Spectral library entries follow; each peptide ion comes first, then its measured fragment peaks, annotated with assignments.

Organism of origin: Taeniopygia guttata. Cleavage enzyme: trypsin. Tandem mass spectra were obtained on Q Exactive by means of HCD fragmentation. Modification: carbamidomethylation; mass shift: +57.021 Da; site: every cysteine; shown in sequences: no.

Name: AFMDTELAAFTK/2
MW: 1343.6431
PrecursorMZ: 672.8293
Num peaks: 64
99.0918 35
100.0759 78
101.0712 125
102.0553 59 immonium E
104.0532 185 immonium M
110.0715 111
120.0809 999 immonium F
128.0708 29
129.0657 80
129.1026 306 y1-H2O+
130.0869 100 y1-NH3+
131.1179 230
134.0601 33
136.0758 242
141.0657 31
141.1021 60
147.1128 266 y1+
152.0701 35
171.1122 31
175.1194 102
185.1280 54 int LA
185.1651 31
191.1178 736 a2+
197.1290 31
199.1808 155
200.1386 35
201.1231 32
203.1189 36
204.1340 28
207.1128 30
213.0871 30
213.1592 76
214.1177 76
219.1128 371 b2+
225.1239 99
225.1971 46
227.1755 190
238.1199 28
240.1337 62
242.1502 247
244.0927 64
247.0750 55 int MD
248.1595 80 y2+
253.1904 68
257.1609 33
258.1435 116
275.1705 87
319.1978 56
388.2538 69
395.2299 121 y3+
466.2671 100 y4+
501.3340 29
537.3007 77 y5+
650.3844 87 y6+
662.3251 32
663.3178 30
689.4186 66
744.3337 32
880.4739 85 y8+
977.4808 35 y9-H2O+
995.5078 128 y9+
1085.5807 31
1103.5875 85
1126.5382 113 y10+
ID confidence: firm

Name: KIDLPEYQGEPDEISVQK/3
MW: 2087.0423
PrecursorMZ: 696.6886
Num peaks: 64
147.1133 156 y1+
152.0702 50
170.0443 99
175.1187 84
181.0968 115
185.0913 110 int PD-CO
187.0708 114 int GE
197.1646 50
199.1077 104 int PE-CO
204.1342 195
207.1236 42
213.0871 149 int PD
214.1182 32
227.1028 243 int PE
229.1184 39 int ID
235.1166 115
237.1224 229
253.1173 103
257.1606 88 y2-H2O+
258.1448 166 y2-NH3+
263.1023 37
265.1173 47
275.1710 140 y2+
281.1115 41
292.1283 122 int YQ
315.1301 79 int QGE
317.2184 160
339.2013 48 b3-H2O+
342.1292 267 int EPD
357.2119 82 b3+
374.2387 46 y3+
390.1650 115 int PEY
402.2417 33
427.2170 43
442.3007 145 a4+
455.2147 174 int DLPE
458.2436 198 y8++
461.2714 278 y4+
462.2692 38
470.2998 260 b4+
471.2969 38
510.2189 79
518.2254 117 int PEYQ
524.2311 38
542.2415 37 int PDEIS
574.3563 155 y5+
575.2458 37 int PEYQG
623.3018 87
661.3207 100
676.2963 38
687.2504 32
703.4041 157 y6+
704.2861 121 int PEYQGE
818.4274 202 y7+
831.4576 36 a7+
859.4561 191 b7+
915.4796 999 y8+
917.4743 99
987.5094 35 b8+
1044.5229 120 b9+
1101.5397 221 y10+
1102.5292 105
1131.5039 34
1173.5709 112 b10+
ID confidence: firm

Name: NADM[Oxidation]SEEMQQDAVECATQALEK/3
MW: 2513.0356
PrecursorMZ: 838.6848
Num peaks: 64
173.1286 225
175.1191 128
183.1145 66
185.1650 101
186.0874 270 b2+
199.1800 107
200.1023 85 int QA
201.1232 260 int VE-CO
212.1039 151
213.1600 103
227.0661 72
227.1748 96
229.1182 109 int VE
240.0978 153
240.1337 96
242.1868 81
244.0935 391 int QD
257.1244 83 int QQ
258.1450 307 y2-H2O+
260.1058 165 int MQ
263.0694 99 int DM[Oxidation]
276.1554 269 y2+
301.1135 119 b3+
301.1515 113 int ATQ
315.1329 151
338.0965 78
354.1414 80
355.1230 198
372.1490 171 int QQD
389.1472 85 int EMQ
389.2405 251 y3+
426.1525 103
444.1578 92
448.1505 235 b4+
460.2762 360 y4+
486.1641 93
503.1925 116 int MQQD
535.1842 50 b5+
571.3112 102 y5-NH3+
588.3350 167 y5+
643.2494 105
646.2125 113 b6-H2O+
664.2234 183 b6+
689.3843 464 y6+
760.4259 401 y7+
774.3436 80
775.2523 98 b7-H2O+
776.2386 137 b7-NH3+
793.2641 450 b7+
907.2862 82 b8-NH3+
920.4503 629 y8+
922.4501 84
924.3095 269 b8+
1031.4878 171 y9-H2O+
1032.4760 102 y9-NH3+
1035.3409 81 b9-NH3+
1049.4967 999 y9+
1052.3491 162 b9+
1053.3691 81
1148.5630 398 y10+
1219.5950 176 y11+
1295.4551 82 b11+
1334.6226 216 y12+
1366.4810 141 b12+
ID confidence: firm